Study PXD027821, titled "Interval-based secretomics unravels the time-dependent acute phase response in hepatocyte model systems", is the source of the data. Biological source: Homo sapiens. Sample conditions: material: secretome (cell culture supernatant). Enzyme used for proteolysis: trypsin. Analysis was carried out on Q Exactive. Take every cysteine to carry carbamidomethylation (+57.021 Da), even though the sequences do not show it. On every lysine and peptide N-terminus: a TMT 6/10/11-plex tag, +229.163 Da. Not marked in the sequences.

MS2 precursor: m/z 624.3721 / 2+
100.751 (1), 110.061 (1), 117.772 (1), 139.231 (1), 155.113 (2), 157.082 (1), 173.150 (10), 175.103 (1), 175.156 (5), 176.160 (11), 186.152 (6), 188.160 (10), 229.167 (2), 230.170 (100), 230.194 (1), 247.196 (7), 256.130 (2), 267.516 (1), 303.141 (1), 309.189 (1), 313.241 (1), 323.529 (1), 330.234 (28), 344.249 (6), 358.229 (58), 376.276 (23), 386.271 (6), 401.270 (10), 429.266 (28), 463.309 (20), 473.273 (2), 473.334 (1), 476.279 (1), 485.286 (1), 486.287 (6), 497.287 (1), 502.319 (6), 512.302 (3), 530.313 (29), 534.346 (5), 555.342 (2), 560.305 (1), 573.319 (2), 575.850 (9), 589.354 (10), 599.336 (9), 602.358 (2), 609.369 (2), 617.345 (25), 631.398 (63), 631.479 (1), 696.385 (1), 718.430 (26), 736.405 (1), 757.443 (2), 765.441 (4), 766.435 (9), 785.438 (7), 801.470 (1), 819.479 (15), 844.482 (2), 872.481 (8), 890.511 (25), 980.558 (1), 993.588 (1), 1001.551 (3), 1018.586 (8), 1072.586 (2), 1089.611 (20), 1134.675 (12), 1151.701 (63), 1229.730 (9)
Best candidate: QATSPASK [99%]
PTMs: only the fixed ones | Chemical formula: C48[13C]8H96N12[15N]2O17 | Precursor mass error: +0.8 ppm | Backbone bonds with an ion: 7 of 7 | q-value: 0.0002 | From protein: Nucleolar transcription factor 1 (UBTF, P17480) | Residues the ladder does not order: none
What each peak is:
376.276	y1
463.309	y2
534.346	y3
631.398	y4
718.430	y5
819.479	y6
890.511	y7
358.229	b1
429.266	b2
530.313	b3
617.345	b4
785.438	b6
801.470	y6-H2O
512.302	b3-H2O
599.336	b4-H2O
696.385	b5-H2O
330.234	a1
401.270	a2
502.319	a3
589.354	a4
757.443	a6
256.130	int. SPA
230.170	intact tag